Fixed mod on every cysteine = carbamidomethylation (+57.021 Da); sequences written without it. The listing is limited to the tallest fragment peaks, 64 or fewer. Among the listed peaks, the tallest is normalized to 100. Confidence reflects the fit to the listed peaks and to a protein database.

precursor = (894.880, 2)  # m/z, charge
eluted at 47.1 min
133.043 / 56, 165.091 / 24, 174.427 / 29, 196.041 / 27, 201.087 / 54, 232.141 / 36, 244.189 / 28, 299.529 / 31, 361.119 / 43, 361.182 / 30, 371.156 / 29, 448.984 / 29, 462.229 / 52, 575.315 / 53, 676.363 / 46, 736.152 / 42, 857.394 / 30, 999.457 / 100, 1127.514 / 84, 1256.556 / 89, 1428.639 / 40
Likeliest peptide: AECTAEQCYTLTEGR
Est. probability: 99%
Monoisotopic mass: 1787.7454 Da | Share of listed intensity explained: 72% | Bond coverage: 10 of 14 | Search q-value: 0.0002 | Protein's organism: Sparus aurata | Neutral mass: 1787.745 Da | Order not shown by the fragments: A1-E2, T4-A5, C8-Y9, G14-R15
Assignments: 232.14 -> y2 | 361.18 -> y3 | 462.23 -> y4 | 575.32 -> y5 | 676.36 -> y6 | 999.46 -> y8 | 1127.51 -> y9 | 1256.56 -> y10 | 1428.64 -> y12 | 201.09 -> b2 | 361.12 -> b3 | 133.04 -> imm C(cam)

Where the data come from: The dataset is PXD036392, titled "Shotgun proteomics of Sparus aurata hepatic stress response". Species sampled: Sparus aurata. Cleavage enzyme: trypsin. MS/MS acquired on Q Exactive.